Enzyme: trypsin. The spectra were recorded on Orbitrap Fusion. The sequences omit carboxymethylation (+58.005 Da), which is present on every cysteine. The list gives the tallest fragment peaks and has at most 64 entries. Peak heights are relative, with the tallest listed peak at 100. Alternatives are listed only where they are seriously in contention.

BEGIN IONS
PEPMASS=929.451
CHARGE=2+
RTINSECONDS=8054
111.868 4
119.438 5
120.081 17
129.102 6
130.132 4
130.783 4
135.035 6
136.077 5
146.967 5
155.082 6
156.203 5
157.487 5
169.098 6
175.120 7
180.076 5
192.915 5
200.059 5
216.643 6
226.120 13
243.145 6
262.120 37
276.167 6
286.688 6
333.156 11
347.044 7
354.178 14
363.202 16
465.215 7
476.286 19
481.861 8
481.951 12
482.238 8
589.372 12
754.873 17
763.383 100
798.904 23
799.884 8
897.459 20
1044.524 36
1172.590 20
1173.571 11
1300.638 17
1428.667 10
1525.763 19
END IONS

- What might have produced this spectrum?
  FNAPGAQQFCFLLSTR
Confidence: 99%
Lower-ranked matches: n/a

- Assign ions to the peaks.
  175.120 -> y(1), 276.167 -> y(2), 363.202 -> y(3), 476.286 -> y(4), 589.372 -> y(5), 897.459 -> y(7), 1044.524 -> y(8), 1172.590 -> y(9), 1300.638 -> y(10), 1525.763 -> y(13), 763.383 -> y(13)²⁺, 798.904 -> y(14)²⁺, 262.120 -> b(2), 333.156 -> b(3), 754.873 -> y(13)-NH3²⁺, 155.082 -> int. PG, 169.098 -> int. AP, 226.120 -> int. APG, 354.178 -> int. PGAQ, 482.238 -> int. PGAQQ, 120.081 -> Imm-F

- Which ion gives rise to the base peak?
  Peak at m/z 763.383, assigned y(13)²⁺: the last 13 residues (PGAQQFCFLLSTR), charge 2+.

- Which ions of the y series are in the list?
  y1, y2, y3, y4, y5, y7, y8, y9, y10, y13 and y14.